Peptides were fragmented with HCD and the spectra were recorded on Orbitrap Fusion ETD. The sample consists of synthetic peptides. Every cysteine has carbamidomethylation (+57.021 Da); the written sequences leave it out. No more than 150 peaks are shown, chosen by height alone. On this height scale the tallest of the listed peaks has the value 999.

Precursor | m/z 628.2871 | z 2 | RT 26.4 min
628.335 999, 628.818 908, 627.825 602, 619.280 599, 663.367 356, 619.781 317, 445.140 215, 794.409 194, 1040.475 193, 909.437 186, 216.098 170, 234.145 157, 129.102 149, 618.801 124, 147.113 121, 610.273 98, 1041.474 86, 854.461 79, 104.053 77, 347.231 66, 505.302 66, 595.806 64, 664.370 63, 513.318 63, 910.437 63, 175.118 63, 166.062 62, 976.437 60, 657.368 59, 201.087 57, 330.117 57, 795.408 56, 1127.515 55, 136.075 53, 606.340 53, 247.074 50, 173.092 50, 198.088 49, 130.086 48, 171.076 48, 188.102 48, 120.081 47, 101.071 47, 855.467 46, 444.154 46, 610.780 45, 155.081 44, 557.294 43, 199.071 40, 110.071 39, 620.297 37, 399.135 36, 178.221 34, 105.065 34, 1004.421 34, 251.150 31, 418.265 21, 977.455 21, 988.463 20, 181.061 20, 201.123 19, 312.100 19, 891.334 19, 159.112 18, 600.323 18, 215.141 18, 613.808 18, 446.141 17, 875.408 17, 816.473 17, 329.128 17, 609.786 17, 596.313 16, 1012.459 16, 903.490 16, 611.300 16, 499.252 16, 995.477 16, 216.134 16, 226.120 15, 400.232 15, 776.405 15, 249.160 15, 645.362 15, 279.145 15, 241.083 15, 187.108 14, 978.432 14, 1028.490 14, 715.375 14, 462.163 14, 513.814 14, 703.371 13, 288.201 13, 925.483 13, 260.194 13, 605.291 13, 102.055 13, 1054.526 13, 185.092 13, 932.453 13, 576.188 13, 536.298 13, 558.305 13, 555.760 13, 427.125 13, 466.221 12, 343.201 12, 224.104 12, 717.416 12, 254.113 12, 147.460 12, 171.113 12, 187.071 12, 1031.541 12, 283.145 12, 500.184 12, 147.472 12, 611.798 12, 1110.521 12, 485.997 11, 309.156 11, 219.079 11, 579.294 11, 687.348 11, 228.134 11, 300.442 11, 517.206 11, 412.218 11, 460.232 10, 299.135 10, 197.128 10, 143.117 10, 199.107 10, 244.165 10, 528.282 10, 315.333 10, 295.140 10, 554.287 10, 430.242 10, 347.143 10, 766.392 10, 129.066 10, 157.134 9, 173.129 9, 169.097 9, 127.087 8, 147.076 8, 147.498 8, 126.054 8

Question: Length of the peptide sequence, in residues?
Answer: A total of 12 residues.

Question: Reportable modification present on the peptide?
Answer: No.

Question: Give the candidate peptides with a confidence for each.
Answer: QSMDMGTSALSK
How sure: very high, 99%

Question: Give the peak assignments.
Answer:
147.113,y1 +K
234.145,y2 +S
347.231,y3 +L
418.265,y4 +A
505.302,y5 +S
606.340,y6 +T
663.367,y7 +G
794.409,y8 +M
909.437,y9 +D
1040.475,y10 +M
1127.515,y11 +S
216.098,b2 +QS
347.143,b3 +M
462.163,b4 +D
129.102,y1-H2O
130.086,y1-NH3
216.134,y2-H2O
645.362,y7-H2O
776.405,y8-H2O
198.088,b2-H2O
199.071,b2-NH3
329.128,b3-H2O
330.117,b3-NH3
444.154,b4-H2O
445.140,b4-NH3
576.188,b5-NH3
891.334,b9-H2O
1004.421,b10-H2O
101.071,a1
188.102,a2
619.280,prec-H2O(2+)
173.129,int LS-CO
201.123,int LS
219.079,int SM
247.074,int MD
104.053,imm. M
446.141,b4-NH3 isotope
619.781,prec-H2O(2+) isotope
664.370,y7 isotope
795.408,y8 isotope
910.437,y9 isotope
1041.474,y10 isotope

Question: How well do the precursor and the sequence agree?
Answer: Calculated m/z: 628.2865; error: +1.0 ppm.

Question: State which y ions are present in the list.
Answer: y1, y2, y3, y4, y5, y6, y7, y8, y9, y10 and y11.